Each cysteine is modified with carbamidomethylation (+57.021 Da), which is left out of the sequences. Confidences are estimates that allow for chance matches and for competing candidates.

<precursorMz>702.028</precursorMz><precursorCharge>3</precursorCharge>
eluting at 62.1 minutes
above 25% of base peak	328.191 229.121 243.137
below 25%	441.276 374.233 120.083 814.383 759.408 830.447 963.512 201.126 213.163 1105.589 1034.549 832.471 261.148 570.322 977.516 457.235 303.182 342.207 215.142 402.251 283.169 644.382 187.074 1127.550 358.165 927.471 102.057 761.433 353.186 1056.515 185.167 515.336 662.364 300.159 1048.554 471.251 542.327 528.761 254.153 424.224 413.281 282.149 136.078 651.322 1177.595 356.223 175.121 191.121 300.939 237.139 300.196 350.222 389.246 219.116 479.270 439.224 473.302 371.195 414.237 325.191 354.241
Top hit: VHIEN[+0.9840]GYIEAFADELVGAR 95%
Modified residues: deamidation on N5 | Elemental formula: C94H142N24O31 | Share of listed intensity explained: 26% | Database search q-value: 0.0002 | Protein match: UDP-N-acetylglucosamine 1-carboxyvinyltransferase (murA, A0AAW8R974) | Observed mass: 2103.062 Da | Residues whose order the peaks leave open: V1-H2, N5-G6, G17-A18
Annotated peaks: imm. F at 120.083, b7 at 814.383, y7 at 759.408, y8 at 830.447, y9 at 977.516, internal-DELV at 457.235, y3 at 303.182, internal-ELV at 342.207, y4 at 402.251, y6 at 644.382, b10 at 1127.550, internal-IEN[+0.9840] at 358.165, b8 at 927.471, imm. E at 102.057, b9 at 1056.515, y5 at 515.336, y10 at 1048.554, b9(2+) at 528.761, imm. Y at 136.078, b6 at 651.322, y11 at 1177.595, y1 at 175.121, b2 at 237.139, b3 at 350.222, b4 at 479.270

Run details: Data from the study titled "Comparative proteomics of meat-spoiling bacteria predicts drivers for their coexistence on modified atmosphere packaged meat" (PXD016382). Conditions of this sample: material: bacterial cells; medium: meat simulation medium; time: exponential growth phase. Proteolytic enzyme: trypsin. Setup: Q Exactive HF-X, HCD.